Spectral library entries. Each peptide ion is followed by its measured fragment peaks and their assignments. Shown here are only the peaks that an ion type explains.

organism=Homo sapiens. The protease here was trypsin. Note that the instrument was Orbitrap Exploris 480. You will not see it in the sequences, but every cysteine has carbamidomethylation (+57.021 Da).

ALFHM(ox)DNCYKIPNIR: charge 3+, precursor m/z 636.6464
110.071 <35> [imm H];
112.087 <2> [imm R-NH3];
120.081 <39> [imm F];
133.043 <9> [imm C(cam)];
136.075 <37> [imm Y];
157.133 <34> [a2];
158.093 <3> [y1-NH3];
175.119 <21> [y1];
185.128 <17> [b2];
212.104 <6> [PN internal];
250.155 <5> [y4++];
257.140 <4> [FH-CO internal];
285.133 <13> [FH internal];
292.167 <6> [YK internal];
325.188 <4> [IPN internal];
402.249 <3> [y3];
469.251 <7> [b4];
482.273 <8> [y4-NH3];
499.298 <100> [y4];
503.199 <3> [b8++];
526.248 <9> [y12+++];
575.273 <5> [y13+++];
589.315 <5> [y9++];
612.383 <31> [y5];
612.973 <2> [y14+++];
615.316 <3> [precursor-CH4SO+++];
615.654 <7> [precursor-CH4SO+++ iso1];
646.826 <5> [y10++];
688.343 <15> [y11-CH4SO++];
720.352 <6> [y11++];
731.327 <3> [b6];
740.479 <26> [y6];
756.870 <15> [y12-CH4SO++];
780.360 <3> [y12-NH3++];
788.877 <8> [y12++];
830.409 <12> [y13-CH4SO++];
862.401 <8> [y13++];
903.538 <11> [y7];
1005.408 <6> [b8];
1104.463 <3> [b9-CH4SO];
1168.478 <5> [b9];
1177.613 <3> [y9];
1292.649 <7> [y10]
Assignment confidence: secure, 99%

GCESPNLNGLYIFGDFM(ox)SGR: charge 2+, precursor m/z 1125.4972
102.055 <7> [imm E];
120.080 <16> [imm F];
133.043 <7> [imm C(cam)];
136.076 <17> [imm Y];
175.119 <12> [y1];
190.064 <7> [a2];
199.071 <8> [ES-H2O internal];
212.103 <46> [PN internal];
217.081 <5> [ES internal];
218.059 <56> [b2];
228.135 <6> [NL internal];
232.140 <10> [y2];
285.155 <7> [LNG internal];
299.134 <8> [SPN internal];
319.172 <17> [y3];
325.186 <26> [PNL internal];
347.101 <20> [b3];
412.220 <8> [SPNL internal];
434.134 <16> [b4];
439.230 <18> [PNLN internal];
466.208 <9> [y4];
496.252 <8> [PNLNG internal];
549.278 <26> [y5-CH4SO];
609.336 <10> [PNLNGL internal];
613.274 <34> [y5];
628.205 <8> [b6-NH3];
645.233 <9> [b6];
721.322 <27> [y7-CH4SO];
728.308 <11> [y6];
740.308 <7> [b7-H2O];
741.286 <15> [b7-NH3];
758.306 <18> [b7];
785.321 <54> [y7];
855.339 <9> [b8-NH3];
868.393 <58> [y8-CH4SO];
872.360 <6> [b8];
876.933 <10> [y16-CH4SO++];
900.430 <11> [y16-NH3++];
908.941 <21> [y16++];
909.440 <29> [y16++ iso1];
912.353 <13> [b9-NH3];
932.389 <100> [y8];
952.463 <7> [y17++];
981.476 <39> [y9-CH4SO];
1024.457 <6> [b10-H2O];
1025.441 <10> [b10-NH3];
1042.475 <8> [b10];
1045.472 <59> [y9];
1144.538 <57> [y10-CH4SO];
1205.536 <7> [b11];
1208.539 <76> [y10];
1314.643 <46> [y12-CH4SO];
1321.633 <14> [y11];
1378.647 <52> [y12];
1428.693 <40> [y13-CH4SO];
1492.683 <42> [y13];
1605.758 <12> [y14];
1655.817 <6> [y15-CH4SO];
1752.878 <17> [y16-CH4SO];
1816.872 <14> [y16]
Assignment confidence: secure, 99%

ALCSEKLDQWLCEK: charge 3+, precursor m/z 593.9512
101.071 <3> [imm Q];
102.055 <4> [imm E];
129.102 <39> [y1-H2O];
130.086 <7> [y1-NH3];
133.043 <35> [imm C(cam)];
147.113 <14> [y1];
157.133 <100> [a2];
159.091 <20> [imm W];
185.128 <20> [b2];
220.076 <5> [CS-CO internal];
229.118 <2> [LD internal];
230.059 <4> [CS-H2O internal];
248.069 <8> [CS internal];
258.145 <9> [y2-H2O];
262.087 <2> [CE-CO internal];
274.122 <3> [LC internal];
276.156 <9> [y2];
290.080 <4> [CE internal];
345.166 <4> [b6++];
359.100 <7> [CSE-H2O internal];
377.112 <7> [CSE internal];
419.162 <2> [y3-NH3];
430.173 <3> [DQW internal];
436.185 <33> [y3];
458.258 <3> [SEKL internal];
486.258 <2> [EKLD internal];
505.208 <4> [CSEK internal];
543.255 <3> [LDQW internal];
549.269 <21> [y4];
610.309 <9> [y9++];
665.830 <2> [y10-H2O++];
674.832 <2> [y10++];
675.334 <3> [y10++ iso1];
718.347 <12> [y11++];
735.345 <18> [y5];
789.356 <5> [y12-H2O++];
789.854 <7> [y12-NH3++];
798.361 <31> [y12++];
845.393 <2> [y6-H2O];
846.380 <11> [y6-NH3];
863.409 <9> [y6];
978.431 <19> [y7];
1073.512 <2> [y8-H2O];
1074.498 <2> [y8-NH3];
1091.518 <19> [y8];
1219.610 <5> [y9];
1348.646 <2> [y10]
Assignment confidence: secure, 99%